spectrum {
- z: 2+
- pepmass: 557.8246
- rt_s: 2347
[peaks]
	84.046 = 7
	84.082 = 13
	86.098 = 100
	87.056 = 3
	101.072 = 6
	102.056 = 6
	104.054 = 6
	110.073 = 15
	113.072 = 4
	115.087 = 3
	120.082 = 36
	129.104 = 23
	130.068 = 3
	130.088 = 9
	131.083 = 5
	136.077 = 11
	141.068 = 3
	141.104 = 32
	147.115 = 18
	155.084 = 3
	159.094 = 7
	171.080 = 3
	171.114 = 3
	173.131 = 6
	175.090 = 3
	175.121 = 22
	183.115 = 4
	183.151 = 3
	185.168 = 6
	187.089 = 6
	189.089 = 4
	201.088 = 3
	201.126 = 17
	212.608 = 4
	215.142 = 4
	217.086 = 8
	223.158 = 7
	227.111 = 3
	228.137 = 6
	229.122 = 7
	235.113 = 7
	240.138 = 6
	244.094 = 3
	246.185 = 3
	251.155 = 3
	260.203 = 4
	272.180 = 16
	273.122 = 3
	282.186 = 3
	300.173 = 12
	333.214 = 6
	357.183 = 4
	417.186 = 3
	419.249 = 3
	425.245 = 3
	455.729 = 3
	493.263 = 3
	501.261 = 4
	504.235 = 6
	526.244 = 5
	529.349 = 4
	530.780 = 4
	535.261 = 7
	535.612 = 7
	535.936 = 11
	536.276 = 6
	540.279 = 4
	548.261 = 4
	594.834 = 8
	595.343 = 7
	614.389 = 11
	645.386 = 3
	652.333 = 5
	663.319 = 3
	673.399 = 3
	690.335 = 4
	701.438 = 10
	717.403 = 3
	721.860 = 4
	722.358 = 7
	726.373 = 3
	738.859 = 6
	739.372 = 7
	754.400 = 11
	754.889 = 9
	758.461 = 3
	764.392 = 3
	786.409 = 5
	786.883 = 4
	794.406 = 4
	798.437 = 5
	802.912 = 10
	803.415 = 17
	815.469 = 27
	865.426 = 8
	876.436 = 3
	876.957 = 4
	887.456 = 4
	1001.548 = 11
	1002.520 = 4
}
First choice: IWNSPAISVK
Estimated confidence: 0.99
PTMs: none
Elemental formula: C52H83N13O14
Calculated mass: 1113.6182 Da
Precursor mass error: +14.7 ppm
Cleavages seen: 7 of 9
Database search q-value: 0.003
Cleavage: one end was not made by the enzyme
Stretches of unproven order: P5-I7
Explained peaks: 147.115 = y1 | 246.185 = y2 | 333.214 = y3 | 614.389 = y6 | 701.438 = y7 | 815.469 = y8 | 1001.548 = y9 | 300.173 = b2 | 129.104 = y1-H2O | 130.088 = y1-NH3 | 798.437 = y8-NH3 | 272.180 = a2 | 84.082 = imm(K-NH3) | 86.098 = imm(L/I) | 87.056 = imm(N) | 159.094 = imm(W)

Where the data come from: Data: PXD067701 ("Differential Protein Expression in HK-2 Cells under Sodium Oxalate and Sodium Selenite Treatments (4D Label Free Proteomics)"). Origin (species): Homo sapiens. Sample conditions: strain: HK-2; material: cells; treatment: sodium oxalate. Cleavage enzyme: trypsin. Fragmentation: HCD; instrument: Q Exactive.